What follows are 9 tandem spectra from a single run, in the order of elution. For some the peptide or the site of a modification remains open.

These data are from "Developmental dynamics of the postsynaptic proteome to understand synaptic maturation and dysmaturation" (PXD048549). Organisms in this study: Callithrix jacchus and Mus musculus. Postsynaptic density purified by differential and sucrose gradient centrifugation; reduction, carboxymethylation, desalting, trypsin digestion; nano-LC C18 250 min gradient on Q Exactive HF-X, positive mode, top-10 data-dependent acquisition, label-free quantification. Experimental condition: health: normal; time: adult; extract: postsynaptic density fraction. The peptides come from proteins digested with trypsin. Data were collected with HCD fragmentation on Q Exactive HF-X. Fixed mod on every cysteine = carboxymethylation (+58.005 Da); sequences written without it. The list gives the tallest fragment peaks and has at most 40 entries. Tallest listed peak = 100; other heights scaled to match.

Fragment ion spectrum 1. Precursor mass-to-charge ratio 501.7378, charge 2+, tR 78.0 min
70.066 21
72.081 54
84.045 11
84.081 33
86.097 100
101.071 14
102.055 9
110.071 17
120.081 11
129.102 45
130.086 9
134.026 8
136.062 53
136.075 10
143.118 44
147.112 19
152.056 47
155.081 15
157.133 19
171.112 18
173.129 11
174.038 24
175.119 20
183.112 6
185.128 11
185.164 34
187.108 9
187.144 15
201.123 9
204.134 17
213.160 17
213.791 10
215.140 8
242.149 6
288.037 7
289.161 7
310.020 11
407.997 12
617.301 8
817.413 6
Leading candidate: QVCPLDNR, probability 0.45; else KTHADMDGK, probability 0.10
What each peak is for the first candidate: P immonium (70.066) | V immonium (72.081) | Q-NH3 immonium (84.045) | L/I immonium (86.097) | a1 (101.071) | y1 (175.119) | y2 (289.161)

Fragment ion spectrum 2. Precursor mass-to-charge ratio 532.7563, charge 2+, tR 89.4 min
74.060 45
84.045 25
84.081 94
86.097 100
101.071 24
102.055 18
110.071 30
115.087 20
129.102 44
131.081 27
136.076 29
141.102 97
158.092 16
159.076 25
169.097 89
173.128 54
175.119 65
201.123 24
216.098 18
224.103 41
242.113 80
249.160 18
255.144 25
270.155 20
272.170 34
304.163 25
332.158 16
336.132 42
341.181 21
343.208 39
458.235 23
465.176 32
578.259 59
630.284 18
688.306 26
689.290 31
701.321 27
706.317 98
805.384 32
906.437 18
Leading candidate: GTTVQLECR, probability 0.99
Calculated mass: 1063.4968 Da; Explained intensity: 55%; Bond coverage: 7 of 8; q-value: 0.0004
What each peak is: T immonium (74.060) | E-H2O immonium (84.045) | L/I immonium (86.097) | Q immonium (101.071) | E immonium (102.055) | a2 (131.081) | y1-NH3 (158.092) | b2 (159.076) | int TV-CO (173.128) | y1 (175.119) | int TV (201.123) | b3-H2O (242.113) | y2 (336.132) | b4-H2O (341.181) | y3 (465.176) | y4 (578.259) | y5-H2O (688.306) | y5-NH3 (689.290) | y5 (706.317) | y6 (805.384) | y7 (906.437)

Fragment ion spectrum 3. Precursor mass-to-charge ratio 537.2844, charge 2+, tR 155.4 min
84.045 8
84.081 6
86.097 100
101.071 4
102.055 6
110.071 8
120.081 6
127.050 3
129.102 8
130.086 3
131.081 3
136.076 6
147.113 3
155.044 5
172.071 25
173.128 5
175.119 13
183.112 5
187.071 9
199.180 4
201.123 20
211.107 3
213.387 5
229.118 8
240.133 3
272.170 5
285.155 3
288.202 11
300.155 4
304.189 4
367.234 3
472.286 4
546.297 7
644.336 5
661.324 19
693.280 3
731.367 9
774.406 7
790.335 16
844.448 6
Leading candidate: EGLIDNSGLR, probability 0.99
Calculated mass: 1072.5513 Da; Explained intensity: 57%; Bond coverage: 6 of 9; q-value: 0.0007; Protein's organism: Callithrix jacchus
What each peak is: E-H2O immonium (84.045) | L/I immonium (86.097) | a1 (102.055) | y1 (175.119) | b2 (187.071) | int ID-CO (201.123) | int ID (229.118) | y2 (288.202) | b3 (300.155) | y5 (546.297) | y6 (661.324) | y7 (774.406)

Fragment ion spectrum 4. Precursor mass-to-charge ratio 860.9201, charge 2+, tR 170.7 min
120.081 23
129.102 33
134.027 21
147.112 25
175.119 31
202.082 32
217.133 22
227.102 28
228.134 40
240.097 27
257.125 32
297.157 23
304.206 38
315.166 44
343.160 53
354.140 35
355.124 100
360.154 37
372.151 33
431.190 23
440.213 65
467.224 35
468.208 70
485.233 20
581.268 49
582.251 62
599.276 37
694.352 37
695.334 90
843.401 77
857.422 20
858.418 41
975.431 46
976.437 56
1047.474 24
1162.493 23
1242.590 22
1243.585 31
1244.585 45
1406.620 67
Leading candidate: LTSHSDGTQMIFNAAK, probability 0.60
What each peak is: F immonium (120.081) | y1-H2O (129.102) | y1 (147.112)

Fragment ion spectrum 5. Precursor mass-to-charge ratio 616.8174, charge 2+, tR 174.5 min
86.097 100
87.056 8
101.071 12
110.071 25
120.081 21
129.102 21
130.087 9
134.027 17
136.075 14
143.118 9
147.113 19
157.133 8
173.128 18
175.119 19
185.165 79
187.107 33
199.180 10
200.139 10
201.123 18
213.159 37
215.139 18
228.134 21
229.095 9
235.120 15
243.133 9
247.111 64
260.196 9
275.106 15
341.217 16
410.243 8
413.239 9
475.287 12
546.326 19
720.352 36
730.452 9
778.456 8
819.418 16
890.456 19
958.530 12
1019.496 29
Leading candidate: CLNNLAASQLK, probability 0.99
Calculated mass: 1231.6231 Da; Explained intensity: 39%; Bond coverage: 6 of 10; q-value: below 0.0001
What each peak is: L/I immonium (86.097) | N immonium (87.056) | Q immonium (101.071) | y1-H2O (129.102) | y1-NH3 (130.087) | a1 (134.027) | y1 (147.113) | a2 (247.111) | y2 (260.196) | b2 (275.106) | y4 (475.287) | y5 (546.326) | y7 (730.452) | y9 (958.530)

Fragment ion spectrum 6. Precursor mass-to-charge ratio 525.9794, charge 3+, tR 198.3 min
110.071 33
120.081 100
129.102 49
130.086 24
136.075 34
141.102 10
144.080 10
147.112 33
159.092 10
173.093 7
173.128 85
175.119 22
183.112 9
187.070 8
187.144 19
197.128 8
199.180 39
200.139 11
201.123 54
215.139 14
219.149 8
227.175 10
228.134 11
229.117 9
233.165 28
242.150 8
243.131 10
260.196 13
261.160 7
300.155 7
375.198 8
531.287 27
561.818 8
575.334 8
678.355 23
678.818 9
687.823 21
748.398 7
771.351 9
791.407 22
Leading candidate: LLNLHENQIQIIK, probability 0.90
Calculated mass: 1574.9144 Da; Explained intensity: 27%; Bond coverage: 5 of 12; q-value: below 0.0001
What each peak is: H immonium (110.071) | y1-H2O (129.102) | y1-NH3 (130.086) | y1 (147.112) | y3++ (187.144) | a2 (199.180) | b2 (227.175) | y2 (260.196) | y9++ (561.818)

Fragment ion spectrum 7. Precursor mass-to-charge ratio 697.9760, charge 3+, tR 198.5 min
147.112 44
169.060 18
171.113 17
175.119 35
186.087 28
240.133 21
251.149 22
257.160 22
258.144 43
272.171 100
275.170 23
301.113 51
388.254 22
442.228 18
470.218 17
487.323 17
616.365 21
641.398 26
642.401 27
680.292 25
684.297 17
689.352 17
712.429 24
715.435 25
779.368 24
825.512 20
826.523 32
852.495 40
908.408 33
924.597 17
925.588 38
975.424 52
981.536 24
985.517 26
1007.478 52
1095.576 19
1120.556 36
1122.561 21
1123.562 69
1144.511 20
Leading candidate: QALQDCASELGSFEDQHR, probability 0.60
What each peak is: y1 (175.119) | y5 (684.297) | y8 (975.424)

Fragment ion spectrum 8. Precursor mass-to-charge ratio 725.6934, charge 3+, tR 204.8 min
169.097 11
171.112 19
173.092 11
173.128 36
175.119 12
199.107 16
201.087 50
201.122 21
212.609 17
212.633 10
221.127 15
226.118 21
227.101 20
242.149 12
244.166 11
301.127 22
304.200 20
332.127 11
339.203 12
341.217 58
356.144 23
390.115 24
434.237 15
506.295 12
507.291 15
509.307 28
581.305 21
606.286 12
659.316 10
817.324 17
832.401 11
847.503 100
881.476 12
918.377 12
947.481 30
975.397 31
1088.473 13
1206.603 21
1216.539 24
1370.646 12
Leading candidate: VTPEELHYFVQNHFTSAR, probability 0.90
Calculated mass: 2174.0545 Da; Explained intensity: 16%; Bond coverage: 6 of 17; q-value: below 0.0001
What each peak is: a2 (173.128) | y1 (175.119) | b2 (201.122) | y4 (434.237) | y5 (581.305) | y7 (832.401) | y10 (1206.603)

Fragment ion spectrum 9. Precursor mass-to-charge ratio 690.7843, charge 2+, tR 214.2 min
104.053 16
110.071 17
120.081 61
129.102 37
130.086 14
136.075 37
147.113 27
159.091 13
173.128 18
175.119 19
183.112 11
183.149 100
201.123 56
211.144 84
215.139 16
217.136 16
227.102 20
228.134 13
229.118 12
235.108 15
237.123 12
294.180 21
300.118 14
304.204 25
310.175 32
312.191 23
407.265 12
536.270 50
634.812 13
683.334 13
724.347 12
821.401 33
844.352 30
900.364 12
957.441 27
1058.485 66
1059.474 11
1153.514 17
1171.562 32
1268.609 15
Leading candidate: DTTYWCQMFK, probability 0.90
Calculated mass: 1379.5526 Da; Explained intensity: 24%; Bond coverage: 3 of 9; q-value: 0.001; Protein's organism: Callithrix jacchus
What each peak is: M immonium (104.053) | F immonium (120.081) | y1-H2O (129.102) | y1-NH3 (130.086) | Y immonium (136.075) | y1 (147.113) | W immonium (159.091) | y2 (294.180) | b3-H2O (300.118) | y6 (900.364)
Probable co-eluting peptide: IPLTICFPEYK (2+, m/z 691.36): b2 (211.144) | y2 (310.175) | y4 (536.270) | y6 (844.352) | y7 (957.441) | y8 (1058.485)